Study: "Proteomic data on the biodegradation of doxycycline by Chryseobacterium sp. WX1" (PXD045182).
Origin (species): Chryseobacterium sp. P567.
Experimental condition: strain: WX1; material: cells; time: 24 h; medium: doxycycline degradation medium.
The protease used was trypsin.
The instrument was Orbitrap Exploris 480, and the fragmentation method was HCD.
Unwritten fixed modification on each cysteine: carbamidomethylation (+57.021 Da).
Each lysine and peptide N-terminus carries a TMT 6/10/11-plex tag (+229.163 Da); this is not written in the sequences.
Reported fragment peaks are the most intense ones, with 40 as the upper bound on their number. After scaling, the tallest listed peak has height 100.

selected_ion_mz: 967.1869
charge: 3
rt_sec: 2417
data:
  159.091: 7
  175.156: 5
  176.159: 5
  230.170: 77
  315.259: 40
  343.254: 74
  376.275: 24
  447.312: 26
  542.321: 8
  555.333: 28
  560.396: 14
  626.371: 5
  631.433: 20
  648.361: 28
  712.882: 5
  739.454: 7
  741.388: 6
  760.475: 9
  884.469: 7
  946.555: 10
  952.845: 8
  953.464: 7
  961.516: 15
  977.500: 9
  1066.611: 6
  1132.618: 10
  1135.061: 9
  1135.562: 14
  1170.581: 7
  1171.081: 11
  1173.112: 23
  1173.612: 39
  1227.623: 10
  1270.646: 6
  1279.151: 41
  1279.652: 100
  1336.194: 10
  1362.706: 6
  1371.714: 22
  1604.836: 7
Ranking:
1) LPDAITSRPDELTEGEWEALAK [very strong]
Modifications: only the fixed ones
Theoretical neutral mass: 2898.5380 Da
Precursor error: +0.3 ppm
Share of listed intensity explained: 90%
Backbone bonds with an ion: 15 of 21
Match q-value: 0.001
Peak assignments:
  159.091 immonium W
  230.170 cleaved tag
  315.259 a1
  343.254 b1
  376.275 y1
  447.312 y2
  542.321 b8^2
  555.333 b3
  560.396 y3
  626.371 b4
  631.433 y4
  648.361 b10^2
  712.882 b11^2
  739.454 b5
  760.475 y5
  884.469 b14^2
  946.555 y6
  961.516 parent-NH3^3
  977.500 b16^2
  1066.611 b8-NH3
  1132.618 y8
  1135.061 b18^2
  1135.562 b18^2 isotope
  1170.581 b19^2
  1171.081 b19^2 isotope
  1173.112 y19^2
  1173.612 y19^2 isotope
  1270.646 y21-NH3^2
  1279.151 y21^2
  1279.652 y21^2 isotope
  1362.706 y10
  1604.836 y12